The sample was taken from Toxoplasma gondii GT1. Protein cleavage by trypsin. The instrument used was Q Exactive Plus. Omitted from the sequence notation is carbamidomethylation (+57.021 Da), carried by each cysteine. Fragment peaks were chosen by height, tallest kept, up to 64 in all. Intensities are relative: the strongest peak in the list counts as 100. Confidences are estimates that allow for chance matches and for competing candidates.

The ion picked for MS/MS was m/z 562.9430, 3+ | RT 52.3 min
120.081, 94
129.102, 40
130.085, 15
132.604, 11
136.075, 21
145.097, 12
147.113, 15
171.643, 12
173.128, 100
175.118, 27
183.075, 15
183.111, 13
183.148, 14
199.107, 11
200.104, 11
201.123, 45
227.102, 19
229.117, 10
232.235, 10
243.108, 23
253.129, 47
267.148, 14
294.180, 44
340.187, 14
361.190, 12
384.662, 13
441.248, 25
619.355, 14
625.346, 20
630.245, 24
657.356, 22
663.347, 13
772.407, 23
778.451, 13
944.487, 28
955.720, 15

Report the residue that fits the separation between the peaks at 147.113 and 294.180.
The peaks are 147.067 apart, matching phenylalanine (F) with residue mass 147.068.

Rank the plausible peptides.
NQSADNITAMTVFFK, 0.99

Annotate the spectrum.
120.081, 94 immonium F
129.102, 40 y1-18
130.085, 15 y1-17
132.604, 11 unknown
136.075, 21 unknown
145.097, 12 unknown
147.113, 15 y1
171.643, 12 unknown
173.128, 100 unknown
175.118, 27 unknown
183.075, 15 unknown
183.111, 13 unknown
183.148, 14 unknown
199.107, 11 unknown
200.104, 11 unknown
201.123, 45 unknown
227.102, 19 unknown
229.117, 10 unknown
232.235, 10 unknown
243.108, 23 b2
253.129, 47 unknown
267.148, 14 unknown
294.180, 44 y2
340.187, 14 unknown
361.190, 12 unknown
384.662, 13 unknown
441.248, 25 y3
619.355, 14 unknown
625.346, 20 unknown
630.245, 24 b6
657.356, 22 unknown
663.347, 13 unknown
772.407, 23 y6
778.451, 13 unknown
944.487, 28 y8
955.720, 15 unknown

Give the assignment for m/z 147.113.
m/z 147.113: y1, the last residue (K), charge 1+.

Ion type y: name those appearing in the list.
y1, y2, y3, y6 and y8.

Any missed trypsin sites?
No missed cleavages.